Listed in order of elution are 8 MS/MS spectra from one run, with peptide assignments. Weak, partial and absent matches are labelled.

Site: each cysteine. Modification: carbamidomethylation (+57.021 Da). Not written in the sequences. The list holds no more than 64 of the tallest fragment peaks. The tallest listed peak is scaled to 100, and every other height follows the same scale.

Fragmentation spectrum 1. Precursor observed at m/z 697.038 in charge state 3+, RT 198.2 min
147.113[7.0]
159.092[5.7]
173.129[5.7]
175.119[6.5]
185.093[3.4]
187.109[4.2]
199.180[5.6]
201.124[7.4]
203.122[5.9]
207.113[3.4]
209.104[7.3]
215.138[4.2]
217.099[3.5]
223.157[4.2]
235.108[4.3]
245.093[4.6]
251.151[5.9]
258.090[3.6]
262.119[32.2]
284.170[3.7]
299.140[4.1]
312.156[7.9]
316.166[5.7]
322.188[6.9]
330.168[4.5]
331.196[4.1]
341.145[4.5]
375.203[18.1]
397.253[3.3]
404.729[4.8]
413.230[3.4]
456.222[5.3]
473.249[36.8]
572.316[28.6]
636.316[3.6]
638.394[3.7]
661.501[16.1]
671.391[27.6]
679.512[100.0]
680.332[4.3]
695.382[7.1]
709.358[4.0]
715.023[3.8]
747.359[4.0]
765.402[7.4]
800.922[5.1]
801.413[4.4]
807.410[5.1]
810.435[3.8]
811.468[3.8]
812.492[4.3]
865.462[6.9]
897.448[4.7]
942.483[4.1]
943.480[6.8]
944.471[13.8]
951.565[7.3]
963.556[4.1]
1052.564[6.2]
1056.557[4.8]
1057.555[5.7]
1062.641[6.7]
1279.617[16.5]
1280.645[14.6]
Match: FNLLAHLADDLGHVVPNSR isolated at M+1
How sure: 0.90
Other possibilities: none found
Theoretical neutral mass: 2087.0912 Da
Intensity explained: 39%
Marked peaks:
147.113[7.0] unknown
159.092[5.7] unknown
173.129[5.7] unknown
175.119[6.5] y1+
185.093[3.4] unknown
187.109[4.2] unknown
199.180[5.6] unknown
201.124[7.4] unknown
203.122[5.9] unknown
207.113[3.4] unknown
209.104[7.3] unknown
215.138[4.2] unknown
217.099[3.5] unknown
223.157[4.2] unknown
235.108[4.3] unknown
245.093[4.6] b2-NH3+
251.151[5.9] unknown
258.090[3.6] unknown
262.119[32.2] b2+
284.170[3.7] unknown
299.140[4.1] unknown
312.156[7.9] unknown
316.166[5.7] unknown
322.188[6.9] internal-LAH
330.168[4.5] unknown
331.196[4.1] unknown
341.145[4.5] unknown
375.203[18.1] b3+
397.253[3.3] unknown
404.729[4.8] y7++
413.230[3.4] unknown
456.222[5.3] y4-NH3+
473.249[36.8] y4+
572.316[28.6] y5+
636.316[3.6] unknown
638.394[3.7] unknown
661.501[16.1] unknown
671.391[27.6] y6+
679.512[100.0] unknown
680.332[4.3] unknown
695.382[7.1] unknown
709.358[4.0] b13++
715.023[3.8] unknown
747.359[4.0] unknown
765.402[7.4] y14++
800.922[5.1] y15++
801.413[4.4] unknown
807.410[5.1] unknown
810.435[3.8] unknown
811.468[3.8] unknown
812.492[4.3] unknown
865.462[6.9] y8+
897.448[4.7] unknown
942.483[4.1] unknown
943.480[6.8] unknown
944.471[13.8] unknown
951.565[7.3] unknown
963.556[4.1] unknown
1052.564[6.2] unknown
1056.557[4.8] unknown
1057.555[5.7] unknown
1062.641[6.7] unknown
1279.617[16.5] y12+
1280.645[14.6] b12+

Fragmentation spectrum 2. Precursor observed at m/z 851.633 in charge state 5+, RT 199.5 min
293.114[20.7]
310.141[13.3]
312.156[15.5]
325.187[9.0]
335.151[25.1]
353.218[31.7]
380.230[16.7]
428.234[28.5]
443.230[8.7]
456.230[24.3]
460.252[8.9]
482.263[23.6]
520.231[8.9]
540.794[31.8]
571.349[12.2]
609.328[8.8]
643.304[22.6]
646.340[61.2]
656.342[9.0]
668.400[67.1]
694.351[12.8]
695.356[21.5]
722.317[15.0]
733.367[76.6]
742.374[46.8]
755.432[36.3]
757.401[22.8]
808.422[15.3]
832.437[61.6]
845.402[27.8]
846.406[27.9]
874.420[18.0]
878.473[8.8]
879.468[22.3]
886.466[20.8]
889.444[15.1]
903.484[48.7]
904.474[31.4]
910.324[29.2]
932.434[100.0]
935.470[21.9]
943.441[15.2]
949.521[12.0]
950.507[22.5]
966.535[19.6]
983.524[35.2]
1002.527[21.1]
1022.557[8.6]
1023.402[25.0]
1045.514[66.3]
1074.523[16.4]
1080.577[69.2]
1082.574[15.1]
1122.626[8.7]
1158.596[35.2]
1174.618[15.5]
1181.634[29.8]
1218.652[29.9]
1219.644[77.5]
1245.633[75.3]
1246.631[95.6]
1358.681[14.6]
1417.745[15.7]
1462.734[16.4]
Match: ADKQEAVFENLDKPGETQVISYEMLHVTPPMSPPDVLK isolated at M+1
How sure: 0.85
Other possibilities: none found
Theoretical neutral mass: 4252.1072 Da
Intensity explained: 34%
Marked peaks:
293.114[20.7] unknown
310.141[13.3] internal-PPD
312.156[15.5] internal-PDV
325.187[9.0] unknown
335.151[25.1] unknown
353.218[31.7] unknown
380.230[16.7] unknown
428.234[28.5] unknown
443.230[8.7] b4+
456.230[24.3] unknown
460.252[8.9] unknown
482.263[23.6] unknown
520.231[8.9] unknown
540.794[31.8] y10++
571.349[12.2] y5+
609.328[8.8] unknown
643.304[22.6] b6+
646.340[61.2] unknown
656.342[9.0] unknown
668.400[67.1] y6+
694.351[12.8] unknown
695.356[21.5] unknown
722.317[15.0] unknown
733.367[76.6] unknown
742.374[46.8] b7+
755.432[36.3] y7+
757.401[22.8] y14-NH3++
808.422[15.3] unknown
832.437[61.6] unknown
845.402[27.8] unknown
846.406[27.9] unknown
874.420[18.0] unknown
878.473[8.8] unknown
879.468[22.3] unknown
886.466[20.8] y8+
889.444[15.1] b8+
903.484[48.7] unknown
904.474[31.4] unknown
910.324[29.2] unknown
932.434[100.0] unknown
935.470[21.9] unknown
943.441[15.2] unknown
949.521[12.0] unknown
950.507[22.5] unknown
966.535[19.6] unknown
983.524[35.2] y9+
1002.527[21.1] unknown
1022.557[8.6] unknown
1023.402[25.0] unknown
1045.514[66.3] unknown
1074.523[16.4] unknown
1080.577[69.2] y10+
1082.574[15.1] unknown
1122.626[8.7] unknown
1158.596[35.2] unknown
1174.618[15.5] unknown
1181.634[29.8] y11+
1218.652[29.9] unknown
1219.644[77.5] unknown
1245.633[75.3] b11+
1246.631[95.6] b11+ 13C
1358.681[14.6] unknown
1417.745[15.7] y13+
1462.734[16.4] unknown

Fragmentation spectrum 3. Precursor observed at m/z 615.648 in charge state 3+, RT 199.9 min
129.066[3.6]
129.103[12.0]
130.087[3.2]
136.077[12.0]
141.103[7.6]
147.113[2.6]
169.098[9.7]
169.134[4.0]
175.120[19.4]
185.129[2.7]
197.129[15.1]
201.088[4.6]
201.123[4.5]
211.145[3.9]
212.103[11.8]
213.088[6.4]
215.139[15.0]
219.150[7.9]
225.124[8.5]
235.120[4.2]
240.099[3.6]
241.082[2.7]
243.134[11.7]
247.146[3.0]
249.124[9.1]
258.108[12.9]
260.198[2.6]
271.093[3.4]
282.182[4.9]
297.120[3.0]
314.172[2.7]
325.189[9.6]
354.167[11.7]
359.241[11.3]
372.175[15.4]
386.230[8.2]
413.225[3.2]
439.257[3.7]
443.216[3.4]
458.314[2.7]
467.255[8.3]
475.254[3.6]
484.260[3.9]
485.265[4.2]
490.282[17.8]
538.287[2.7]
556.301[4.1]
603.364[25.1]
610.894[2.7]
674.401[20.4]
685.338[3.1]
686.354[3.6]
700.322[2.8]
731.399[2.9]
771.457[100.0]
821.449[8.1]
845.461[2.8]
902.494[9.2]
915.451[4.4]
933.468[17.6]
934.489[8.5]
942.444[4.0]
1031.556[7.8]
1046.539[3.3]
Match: EIEIAEQEMPALMALR isolated at M+1
How sure: 0.90
Other possibilities: none found
Theoretical neutral mass: 1842.9220 Da
Intensity explained: 66%
Marked peaks:
129.066[3.6] unknown
129.103[12.0] unknown
130.087[3.2] unknown
136.077[12.0] unknown
141.103[7.6] internal-PA-CO
147.113[2.6] unknown
169.098[9.7] internal-PA
169.134[4.0] unknown
175.120[19.4] y1+
185.129[2.7] internal-IA
197.129[15.1] unknown
201.088[4.6] internal-AE
201.123[4.5] unknown
211.145[3.9] unknown
212.103[11.8] unknown
213.088[6.4] unknown
215.139[15.0] a2+
219.150[7.9] unknown
225.124[8.5] b2-H2O+
235.120[4.2] unknown
240.099[3.6] internal-EQ-H2O
241.082[2.7] unknown
243.134[11.7] b2+
247.146[3.0] unknown
249.124[9.1] unknown
258.108[12.9] internal-EQ
260.198[2.6] unknown
271.093[3.4] unknown
282.182[4.9] internal-PAL
297.120[3.0] unknown
314.172[2.7] internal-EIA
325.189[9.6] unknown
354.167[11.7] b3-H2O+
359.241[11.3] y3+
372.175[15.4] b3+
386.230[8.2] y7++
413.225[3.2] internal-MPAL
439.257[3.7] unknown
443.216[3.4] internal-EIAE
458.314[2.7] unknown
467.255[8.3] b4-H2O+
475.254[3.6] unknown
484.260[3.9] internal-PALMA
485.265[4.2] b4+
490.282[17.8] y4+
538.287[2.7] b5-H2O+
556.301[4.1] b5+
603.364[25.1] y5+
610.894[2.7] unknown
674.401[20.4] y6+
685.338[3.1] b6+
686.354[3.6] unknown
700.322[2.8] unknown
731.399[2.9] unknown
771.457[100.0] y7+
821.449[8.1] unknown
845.461[2.8] unknown
902.494[9.2] y8+
915.451[4.4] unknown
933.468[17.6] unknown
934.489[8.5] unknown
942.444[4.0] b8+
1031.556[7.8] y9+
1046.539[3.3] unknown

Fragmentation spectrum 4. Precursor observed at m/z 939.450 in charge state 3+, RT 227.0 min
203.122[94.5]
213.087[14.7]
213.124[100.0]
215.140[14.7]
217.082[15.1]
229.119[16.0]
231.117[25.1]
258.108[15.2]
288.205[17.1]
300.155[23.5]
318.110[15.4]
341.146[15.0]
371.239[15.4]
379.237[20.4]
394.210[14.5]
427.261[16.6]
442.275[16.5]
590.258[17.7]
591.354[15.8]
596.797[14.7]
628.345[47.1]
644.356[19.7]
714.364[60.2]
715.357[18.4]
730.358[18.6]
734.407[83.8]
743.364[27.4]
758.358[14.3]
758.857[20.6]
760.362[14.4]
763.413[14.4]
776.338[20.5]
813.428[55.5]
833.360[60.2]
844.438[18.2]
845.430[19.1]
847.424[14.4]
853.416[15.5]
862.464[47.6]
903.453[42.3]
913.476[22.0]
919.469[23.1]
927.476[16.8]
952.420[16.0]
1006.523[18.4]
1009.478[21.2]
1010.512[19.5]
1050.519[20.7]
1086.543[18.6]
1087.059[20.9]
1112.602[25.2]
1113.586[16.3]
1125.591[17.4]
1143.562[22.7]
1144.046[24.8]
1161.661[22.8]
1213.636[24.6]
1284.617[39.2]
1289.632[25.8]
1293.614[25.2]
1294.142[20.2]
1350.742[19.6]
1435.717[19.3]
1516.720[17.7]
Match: VMEGLDAFDDLMQHTHIQPWYLR isolated at M+1
How sure: 0.85
Other possibilities: none found
Theoretical neutral mass: 2814.3258 Da
Intensity explained: 29%
Marked peaks:
203.122[94.5] a2+
213.087[14.7] unknown
213.124[100.0] unknown
215.140[14.7] unknown
217.082[15.1] unknown
229.119[16.0] unknown
231.117[25.1] b2+
258.108[15.2] unknown
288.205[17.1] y2+
300.155[23.5] internal-EGL
318.110[15.4] unknown
341.146[15.0] unknown
371.239[15.4] unknown
379.237[20.4] unknown
394.210[14.5] unknown
427.261[16.6] unknown
442.275[16.5] unknown
590.258[17.7] unknown
591.354[15.8] unknown
596.797[14.7] unknown
628.345[47.1] unknown
644.356[19.7] unknown
714.364[60.2] unknown
715.357[18.4] unknown
730.358[18.6] unknown
734.407[83.8] y5+
743.364[27.4] unknown
758.358[14.3] unknown
758.857[20.6] unknown
760.362[14.4] unknown
763.413[14.4] unknown
776.338[20.5] unknown
813.428[55.5] unknown
833.360[60.2] unknown
844.438[18.2] unknown
845.430[19.1] y6-NH3+
847.424[14.4] unknown
853.416[15.5] unknown
862.464[47.6] y6+
903.453[42.3] unknown
913.476[22.0] unknown
919.469[23.1] y14++
927.476[16.8] unknown
952.420[16.0] unknown
1006.523[18.4] unknown
1009.478[21.2] unknown
1010.512[19.5] unknown
1050.519[20.7] y16++
1086.543[18.6] unknown
1087.059[20.9] unknown
1112.602[25.2] y8+
1113.586[16.3] unknown
1125.591[17.4] unknown
1143.562[22.7] y18++
1144.046[24.8] unknown
1161.661[22.8] unknown
1213.636[24.6] y9+
1284.617[39.2] y21-NH3++
1289.632[25.8] unknown
1293.614[25.2] unknown
1294.142[20.2] unknown
1350.742[19.6] y10+
1435.717[19.3] unknown
1516.720[17.7] unknown

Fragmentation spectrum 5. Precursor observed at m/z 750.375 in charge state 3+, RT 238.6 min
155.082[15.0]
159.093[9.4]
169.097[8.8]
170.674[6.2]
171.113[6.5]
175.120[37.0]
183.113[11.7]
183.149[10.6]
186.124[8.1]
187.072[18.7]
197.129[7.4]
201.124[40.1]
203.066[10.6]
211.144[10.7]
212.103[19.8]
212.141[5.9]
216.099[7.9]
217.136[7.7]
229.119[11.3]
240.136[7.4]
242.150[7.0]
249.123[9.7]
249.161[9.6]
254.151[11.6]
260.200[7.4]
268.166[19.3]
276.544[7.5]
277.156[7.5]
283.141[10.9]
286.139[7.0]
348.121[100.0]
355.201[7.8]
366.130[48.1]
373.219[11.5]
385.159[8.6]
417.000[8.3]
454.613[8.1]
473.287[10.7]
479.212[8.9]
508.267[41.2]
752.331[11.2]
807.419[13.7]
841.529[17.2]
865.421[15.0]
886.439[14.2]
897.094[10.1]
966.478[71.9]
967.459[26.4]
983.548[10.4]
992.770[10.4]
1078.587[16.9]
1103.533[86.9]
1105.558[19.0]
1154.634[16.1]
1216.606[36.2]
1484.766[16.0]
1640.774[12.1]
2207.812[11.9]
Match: DSYIASQGPLLHTIEDFWR isolated at M+1
How sure: 0.90
Other possibilities: none found
Theoretical neutral mass: 2247.0960 Da
Intensity explained: 55%
Marked peaks:
155.082[15.0] internal-GP
159.093[9.4] imm. W
169.097[8.8] unknown
170.674[6.2] unknown
171.113[6.5] unknown
175.120[37.0] y1+
183.113[11.7] unknown
183.149[10.6] internal-PL-CO
186.124[8.1] unknown
187.072[18.7] unknown
197.129[7.4] unknown
201.124[40.1] unknown
203.066[10.6] b2+
211.144[10.7] internal-PL
212.103[19.8] unknown
212.141[5.9] unknown
216.099[7.9] internal-SQ
217.136[7.7] unknown
229.119[11.3] unknown
240.136[7.4] unknown
242.150[7.0] unknown
249.123[9.7] unknown
249.161[9.6] internal-YI-CO
254.151[11.6] unknown
260.200[7.4] unknown
268.166[19.3] internal-GPL
276.544[7.5] unknown
277.156[7.5] internal-YI
283.141[10.9] internal-QGP
286.139[7.0] unknown
348.121[100.0] b3-H2O+
355.201[7.8] unknown
366.130[48.1] b3+
373.219[11.5] unknown
385.159[8.6] unknown
417.000[8.3] unknown
454.613[8.1] unknown
473.287[10.7] unknown
479.212[8.9] b4+
508.267[41.2] y3+
752.331[11.2] y5+
807.419[13.7] unknown
841.529[17.2] unknown
865.421[15.0] y6+
886.439[14.2] unknown
897.094[10.1] unknown
966.478[71.9] y7+
967.459[26.4] unknown
983.548[10.4] unknown
992.770[10.4] unknown
1078.587[16.9] unknown
1103.533[86.9] y8+
1105.558[19.0] unknown
1154.634[16.1] unknown
1216.606[36.2] y9+
1484.766[16.0] unknown
1640.774[12.1] unknown
2207.812[11.9] unknown

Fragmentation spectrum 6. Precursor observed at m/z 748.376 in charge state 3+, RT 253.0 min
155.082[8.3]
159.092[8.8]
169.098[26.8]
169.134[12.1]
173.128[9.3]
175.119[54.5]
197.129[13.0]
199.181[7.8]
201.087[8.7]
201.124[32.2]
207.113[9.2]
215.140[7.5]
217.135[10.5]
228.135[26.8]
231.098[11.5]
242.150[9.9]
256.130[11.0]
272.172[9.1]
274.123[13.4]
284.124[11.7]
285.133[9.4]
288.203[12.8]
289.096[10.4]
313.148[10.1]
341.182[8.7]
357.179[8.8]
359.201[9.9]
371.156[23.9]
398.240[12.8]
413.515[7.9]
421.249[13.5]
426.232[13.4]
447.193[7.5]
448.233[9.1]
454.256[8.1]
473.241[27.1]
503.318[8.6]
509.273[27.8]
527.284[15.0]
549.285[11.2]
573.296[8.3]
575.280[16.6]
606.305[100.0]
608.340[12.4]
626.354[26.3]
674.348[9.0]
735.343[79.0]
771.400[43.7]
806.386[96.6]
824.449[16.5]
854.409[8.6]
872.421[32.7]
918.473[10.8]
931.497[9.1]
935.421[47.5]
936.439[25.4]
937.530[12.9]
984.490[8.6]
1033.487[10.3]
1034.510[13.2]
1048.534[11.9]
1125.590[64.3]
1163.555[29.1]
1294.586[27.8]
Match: (-17.03)-QLVPASGLTVMDLEAEGTCLR
How sure: 0.99
Other possibilities: none found
Theoretical neutral mass: 2242.0974 Da
Intensity explained: 42%
Marked peaks:
155.082[8.3] unknown
159.092[8.8] unknown
169.098[26.8] unknown
169.134[12.1] unknown
173.128[9.3] unknown
175.119[54.5] y1+
197.129[13.0] a2+
199.181[7.8] unknown
201.087[8.7] unknown
201.124[32.2] unknown
207.113[9.2] b2-H2O+
215.140[7.5] unknown
217.135[10.5] unknown
228.135[26.8] unknown
231.098[11.5] unknown
242.150[9.9] unknown
256.130[11.0] internal-PAS
272.172[9.1] unknown
274.123[13.4] unknown
284.124[11.7] unknown
285.133[9.4] unknown
288.203[12.8] y2+
289.096[10.4] unknown
313.148[10.1] unknown
341.182[8.7] unknown
357.179[8.8] unknown
359.201[9.9] unknown
371.156[23.9] unknown
398.240[12.8] unknown
413.515[7.9] unknown
421.249[13.5] b4+
426.232[13.4] unknown
447.193[7.5] internal-TVMD
448.233[9.1] y3+
454.256[8.1] unknown
473.241[27.1] unknown
503.318[8.6] unknown
509.273[27.8] unknown
527.284[15.0] internal-PASGLT
549.285[11.2] y4+
573.296[8.3] unknown
575.280[16.6] unknown
606.305[100.0] y5+
608.340[12.4] unknown
626.354[26.3] unknown
674.348[9.0] unknown
735.343[79.0] y6+
771.400[43.7] unknown
806.386[96.6] y7+
824.449[16.5] unknown
854.409[8.6] unknown
872.421[32.7] unknown
918.473[10.8] unknown
931.497[9.1] unknown
935.421[47.5] y8+
936.439[25.4] unknown
937.530[12.9] unknown
984.490[8.6] unknown
1033.487[10.3] unknown
1034.510[13.2] unknown
1048.534[11.9] unknown
1125.590[64.3] unknown
1163.555[29.1] y10+
1294.586[27.8] y11+

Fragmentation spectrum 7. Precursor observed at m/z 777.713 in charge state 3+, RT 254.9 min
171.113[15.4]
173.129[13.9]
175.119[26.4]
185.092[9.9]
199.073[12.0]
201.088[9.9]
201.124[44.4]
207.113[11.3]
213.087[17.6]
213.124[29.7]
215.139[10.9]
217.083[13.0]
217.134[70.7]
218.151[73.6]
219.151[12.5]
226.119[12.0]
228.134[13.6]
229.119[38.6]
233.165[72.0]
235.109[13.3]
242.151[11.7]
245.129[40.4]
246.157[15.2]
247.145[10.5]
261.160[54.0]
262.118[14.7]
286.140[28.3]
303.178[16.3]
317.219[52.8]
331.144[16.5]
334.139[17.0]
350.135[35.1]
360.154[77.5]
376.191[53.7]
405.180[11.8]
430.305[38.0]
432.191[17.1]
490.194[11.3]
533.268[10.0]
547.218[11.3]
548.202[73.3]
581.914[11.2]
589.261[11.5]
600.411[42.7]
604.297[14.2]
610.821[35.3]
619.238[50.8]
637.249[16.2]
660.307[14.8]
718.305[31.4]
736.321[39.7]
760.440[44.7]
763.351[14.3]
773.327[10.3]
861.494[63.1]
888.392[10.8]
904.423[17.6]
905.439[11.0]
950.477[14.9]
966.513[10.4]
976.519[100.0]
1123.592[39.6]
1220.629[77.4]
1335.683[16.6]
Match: ESSFDAVFLDPFDTCGLIVAK
How sure: 0.99
Other possibilities: none found
Theoretical neutral mass: 2330.1141 Da
Intensity explained: 76%
Marked peaks:
171.113[15.4] internal-AV
173.129[13.9] unknown
175.119[26.4] unknown
185.092[9.9] internal-DP-CO
199.073[12.0] b2-H2O+
201.088[9.9] unknown
201.124[44.4] y2-NH3+
207.113[11.3] internal-SF-CO
213.087[17.6] internal-DP
213.124[29.7] unknown
215.139[10.9] unknown
217.083[13.0] b2+
217.134[70.7] internal-PF-CO
218.151[73.6] y2+
219.151[12.5] internal-VF-CO
226.119[12.0] unknown
228.134[13.6] unknown
229.119[38.6] internal-LD
233.165[72.0] internal-FL-CO
235.109[13.3] internal-SF
242.151[11.7] unknown
245.129[40.4] internal-PF
246.157[15.2] unknown
247.145[10.5] internal-VF
261.160[54.0] internal-FL
262.118[14.7] unknown
286.140[28.3] internal-DAV
303.178[16.3] unknown
317.219[52.8] y3+
331.144[16.5] internal-CGL
334.139[17.0] internal-FDA
350.135[35.1] internal-SFD
360.154[77.5] unknown
376.191[53.7] internal-FLD
405.180[11.8] unknown
430.305[38.0] y4+
432.191[17.1] internal-TCGL
490.194[11.3] unknown
533.268[10.0] unknown
547.218[11.3] unknown
548.202[73.3] b5-H2O+
581.914[11.2] unknown
589.261[11.5] unknown
600.411[42.7] y6+
604.297[14.2] unknown
610.821[35.3] y11++
619.238[50.8] b6-H2O+
637.249[16.2] b6+
660.307[14.8] unknown
718.305[31.4] b7-H2O+
736.321[39.7] b7+
760.440[44.7] y7+
763.351[14.3] unknown
773.327[10.3] unknown
861.494[63.1] y8+
888.392[10.8] unknown
904.423[17.6] unknown
905.439[11.0] unknown
950.477[14.9] unknown
966.513[10.4] unknown
976.519[100.0] y9+
1123.592[39.6] y10+
1220.629[77.4] y11+
1335.683[16.6] y12+

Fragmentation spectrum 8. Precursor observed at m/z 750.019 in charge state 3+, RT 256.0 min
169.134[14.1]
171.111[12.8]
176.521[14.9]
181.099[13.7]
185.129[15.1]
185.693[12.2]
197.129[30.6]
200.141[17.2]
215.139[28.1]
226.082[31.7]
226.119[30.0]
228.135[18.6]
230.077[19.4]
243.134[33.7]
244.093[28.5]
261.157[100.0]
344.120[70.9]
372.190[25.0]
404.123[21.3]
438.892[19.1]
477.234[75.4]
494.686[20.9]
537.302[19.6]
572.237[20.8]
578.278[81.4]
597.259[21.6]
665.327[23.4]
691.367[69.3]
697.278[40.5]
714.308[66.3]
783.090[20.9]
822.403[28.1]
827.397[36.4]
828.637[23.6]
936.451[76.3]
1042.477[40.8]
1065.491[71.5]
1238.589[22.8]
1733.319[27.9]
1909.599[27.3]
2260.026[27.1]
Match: N(+0.98)NNIDAAIENIENMLTSENK
How sure: 0.55
Other possibilities: NN(+0.98)NIDAAIENIENMLTSENK, 0.40
The peaks do not settle the modification site.
Marked peaks, taking the likeliest candidate:
169.134[14.1] unknown
171.111[12.8] unknown
176.521[14.9] unknown
181.099[13.7] unknown
185.129[15.1] internal-AI
185.693[12.2] unknown
197.129[30.6] internal-LT-H2O
200.141[17.2] internal-NI-CO
215.139[28.1] internal-LT
226.082[31.7] internal-EN-H2O
226.119[30.0] unknown
228.135[18.6] internal-NI
230.077[19.4] b2+
243.134[33.7] internal-IE
244.093[28.5] internal-EN
261.157[100.0] y2+
344.120[70.9] b3+
372.190[25.0] y3-H2O+
404.123[21.3] unknown
438.892[19.1] unknown
477.234[75.4] y4+
494.686[20.9] unknown
537.302[19.6] unknown
572.237[20.8] b5+
578.278[81.4] y5+
597.259[21.6] unknown
665.327[23.4] unknown
691.367[69.3] y6+
697.278[40.5] b7-NH3+
714.308[66.3] b7+
783.090[20.9] unknown
822.403[28.1] y7+
827.397[36.4] b8+
828.637[23.6] unknown
936.451[76.3] y8+
1042.477[40.8] unknown
1065.491[71.5] y9+
1238.589[22.8] unknown
1733.319[27.9] unknown
1909.599[27.3] unknown
2260.026[27.1] unknown

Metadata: The sample was prepared from Homo sapiens. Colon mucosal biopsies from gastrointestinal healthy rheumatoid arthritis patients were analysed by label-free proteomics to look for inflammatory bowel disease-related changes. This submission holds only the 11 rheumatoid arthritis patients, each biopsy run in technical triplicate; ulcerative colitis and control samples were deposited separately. Recorded for this sample: material: colon mucosa biopsy; clinical group: rheumatoid arthritis, gastrointestinal healthy; method: label-free LC-MS/MS, Q Exactive Plus, positive DDA. The proteins underwent trypsin digestion. Tandem mass spectra were obtained by HCD.